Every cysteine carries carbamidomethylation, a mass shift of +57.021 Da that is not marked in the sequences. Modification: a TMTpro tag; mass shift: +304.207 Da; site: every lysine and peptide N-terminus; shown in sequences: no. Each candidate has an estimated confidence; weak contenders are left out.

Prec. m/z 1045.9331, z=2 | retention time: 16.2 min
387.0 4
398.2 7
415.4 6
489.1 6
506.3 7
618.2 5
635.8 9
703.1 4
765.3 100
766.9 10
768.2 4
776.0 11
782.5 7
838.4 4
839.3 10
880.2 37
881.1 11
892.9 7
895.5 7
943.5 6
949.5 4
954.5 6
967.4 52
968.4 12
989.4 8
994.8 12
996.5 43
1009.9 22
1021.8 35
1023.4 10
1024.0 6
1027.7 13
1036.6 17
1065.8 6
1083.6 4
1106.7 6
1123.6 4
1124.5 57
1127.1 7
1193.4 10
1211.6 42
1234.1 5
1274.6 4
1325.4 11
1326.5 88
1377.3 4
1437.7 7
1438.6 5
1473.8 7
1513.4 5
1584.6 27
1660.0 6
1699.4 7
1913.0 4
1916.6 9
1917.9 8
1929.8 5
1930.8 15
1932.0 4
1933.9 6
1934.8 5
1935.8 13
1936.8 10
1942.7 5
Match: SDEEDEDSDFGEEQR
Confidence: 0.99
Chemical formula: C77[13C]7H124N20[15N]2O40 | Monoisotopic mass: 2089.8521 Da | Matched intensity: 53% | Bond coverage: 6 of 14 | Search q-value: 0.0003 | Organism: Mus musculus | Measured neutral mass: 2089.852 Da
Fragment matches:
489.1  b2-H2O
765.3  y6 or b4
880.2  y7 or b5
949.5  y8-H2O
967.4  y8
968.4  y8 M+1
1036.6  prec-H2O^2
1124.5  b7
1193.4  b8-H2O or y10-H2O
1211.6  y10
1326.5  y11
1437.7  y12-H2O
1473.8  b10
1584.6  y13
1916.6  b14

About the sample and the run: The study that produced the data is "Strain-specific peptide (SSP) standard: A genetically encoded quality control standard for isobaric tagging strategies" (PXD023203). The sample comes from Mus musculus. Experimental condition: material: liver; mixed channels: liver from 8 mouse strains (129S1/SvImJ, A/J, C57BL/6J, CAST/EiJ, NOD/ShiLtJ, NZO/HlLtJ, PWK/PhJ, WSB/EiJ). Protein cleavage by trypsin. Setup: Orbitrap Eclipse, CID. Fragment masses are of low resolution, good to about 0.5 m/z.